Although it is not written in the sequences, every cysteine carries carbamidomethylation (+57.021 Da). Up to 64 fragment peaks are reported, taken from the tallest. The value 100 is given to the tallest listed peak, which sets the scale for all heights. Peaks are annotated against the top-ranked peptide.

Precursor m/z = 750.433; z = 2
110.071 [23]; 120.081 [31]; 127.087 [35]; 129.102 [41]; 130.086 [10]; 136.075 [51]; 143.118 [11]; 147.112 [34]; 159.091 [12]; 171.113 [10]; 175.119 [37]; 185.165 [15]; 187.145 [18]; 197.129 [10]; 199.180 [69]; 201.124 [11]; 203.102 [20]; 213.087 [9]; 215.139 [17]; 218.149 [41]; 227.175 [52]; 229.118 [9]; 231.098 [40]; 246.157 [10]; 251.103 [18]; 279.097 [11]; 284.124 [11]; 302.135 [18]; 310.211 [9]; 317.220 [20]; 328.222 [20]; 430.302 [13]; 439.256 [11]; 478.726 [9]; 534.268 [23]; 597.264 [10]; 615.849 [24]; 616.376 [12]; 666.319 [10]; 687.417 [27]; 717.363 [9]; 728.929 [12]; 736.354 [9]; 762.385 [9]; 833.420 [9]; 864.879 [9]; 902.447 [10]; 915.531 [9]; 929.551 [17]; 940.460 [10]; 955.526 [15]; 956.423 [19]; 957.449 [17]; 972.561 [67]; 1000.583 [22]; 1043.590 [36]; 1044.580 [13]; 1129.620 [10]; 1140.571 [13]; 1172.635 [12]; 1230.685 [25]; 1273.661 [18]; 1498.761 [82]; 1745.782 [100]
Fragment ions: 129.102 = y1-H2O; 130.086 = y1-NH3; 147.112 = y1; 159.091 = W immonium; 199.180 = a2; 201.124 = y2-NH3; 218.149 = y2; 227.175 = b2; 284.124 = TEA-H2O internal; 302.135 = TEA internal; 310.211 = b3-H2O; 317.220 = y3; 328.222 = b3; 430.302 = y4; 439.256 = b4-H2O; 616.376 = y5; 687.417 = y6; 915.531 = y8; 955.526 = y9-NH3; 972.561 = y9; 1043.590 = y10; 1172.635 = y11
What it could be: {"LLTEAGGK[Carbamyl]AWLVAK": "probable"}
Modifications: carbamylation on K8
Chemical formula: C69H114N18O19
Calculated mass: 1498.8508 Da
Protein: Pyruvate kinase (pyk, A0A069PYA5)
Position in protein: 208-221
Residues the ladder does not order: G7-K8

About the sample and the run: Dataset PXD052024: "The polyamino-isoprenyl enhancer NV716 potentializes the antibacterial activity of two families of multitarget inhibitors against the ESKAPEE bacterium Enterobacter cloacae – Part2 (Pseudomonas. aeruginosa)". Biological source: Pseudomonas aeruginosa BWHPSA046. The sample: strain: PAO1; material: total cell lysate; extract: streptavidin enrichment of desthiobiotin-clicked proteins. The peptides come from proteins digested with trypsin. Run on Q Exactive Plus. Fragment peaks have been charge-reduced to 1+ wherever their charge could be determined.